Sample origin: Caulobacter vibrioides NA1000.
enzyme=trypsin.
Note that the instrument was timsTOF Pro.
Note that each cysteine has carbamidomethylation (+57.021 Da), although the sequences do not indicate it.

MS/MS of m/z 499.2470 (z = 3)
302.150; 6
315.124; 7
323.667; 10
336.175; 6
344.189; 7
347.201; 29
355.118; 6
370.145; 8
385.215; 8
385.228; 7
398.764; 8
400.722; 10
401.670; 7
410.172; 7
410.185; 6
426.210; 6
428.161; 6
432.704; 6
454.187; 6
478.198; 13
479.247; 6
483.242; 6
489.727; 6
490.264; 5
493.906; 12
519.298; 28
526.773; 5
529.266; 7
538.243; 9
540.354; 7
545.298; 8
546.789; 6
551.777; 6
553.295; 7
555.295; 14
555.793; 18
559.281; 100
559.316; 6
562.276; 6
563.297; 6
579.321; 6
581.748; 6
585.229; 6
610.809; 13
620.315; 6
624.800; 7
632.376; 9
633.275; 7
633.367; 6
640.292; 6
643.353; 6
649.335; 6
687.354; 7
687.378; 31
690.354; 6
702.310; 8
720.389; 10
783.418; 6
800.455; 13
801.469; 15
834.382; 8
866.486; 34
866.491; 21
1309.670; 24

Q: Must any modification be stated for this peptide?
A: No reportable modification.

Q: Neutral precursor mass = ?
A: Taking the proton mass 1.00728 off the m/z and then multiplying by 3 gives 1494.719 Da.

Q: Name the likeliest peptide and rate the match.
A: WAEGGEPHIMAVAK
Posterior probability: 99%
Other possibilities: none found

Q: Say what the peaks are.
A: 385.23 is y7^2+; 519.30 is y5; 526.77 is y10^2+; 546.79 is y11-NH3^2+; 555.30 is y11^2+; 555.79 is y11^2+ isotope; 610.81 is y12-H2O^2+; 632.38 is y6; 866.49 is y8; 1309.67 is y13

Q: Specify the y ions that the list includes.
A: y5, y6, y7, y8, y10, y11 and y13.

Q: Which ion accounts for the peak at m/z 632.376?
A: m/z 632.376, ion y6, the last 6 residues (IMAVAK), charge 1+.

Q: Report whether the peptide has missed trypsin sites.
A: Zero missed sites.

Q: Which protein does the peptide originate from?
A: Acetylornithine aminotransferase 2 (argD2, Q9A652), residues 241 to 254.